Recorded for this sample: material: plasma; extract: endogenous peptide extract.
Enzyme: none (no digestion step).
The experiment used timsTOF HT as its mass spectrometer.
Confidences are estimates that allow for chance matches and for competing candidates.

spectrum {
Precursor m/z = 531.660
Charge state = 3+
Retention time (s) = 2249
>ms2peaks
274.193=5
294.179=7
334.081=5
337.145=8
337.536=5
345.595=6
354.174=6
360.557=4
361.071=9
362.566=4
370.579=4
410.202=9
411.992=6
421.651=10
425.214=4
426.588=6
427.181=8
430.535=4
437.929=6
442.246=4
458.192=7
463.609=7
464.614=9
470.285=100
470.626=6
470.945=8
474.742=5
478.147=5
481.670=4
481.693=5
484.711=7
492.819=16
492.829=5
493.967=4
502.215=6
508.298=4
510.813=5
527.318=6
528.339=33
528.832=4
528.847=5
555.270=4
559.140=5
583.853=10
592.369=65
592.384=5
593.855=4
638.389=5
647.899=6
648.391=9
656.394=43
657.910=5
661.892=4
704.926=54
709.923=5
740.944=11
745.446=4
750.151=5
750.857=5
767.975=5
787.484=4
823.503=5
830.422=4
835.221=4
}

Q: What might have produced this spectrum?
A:
1) LAPQQALSLLQRVR | confident

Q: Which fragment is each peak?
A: y(2) = 274.193, y(8)^2 = 492.819, y(9)^2 = 528.339, y(10)^2 = 592.369, y(11)^2 = 656.394, y(12)^2 = 704.926, y(12)^3 = 470.285, y(13)^3 = 493.967, b(13)^2 = 709.923, y(10)-17^2 = 583.853, internal APQQ = 425.214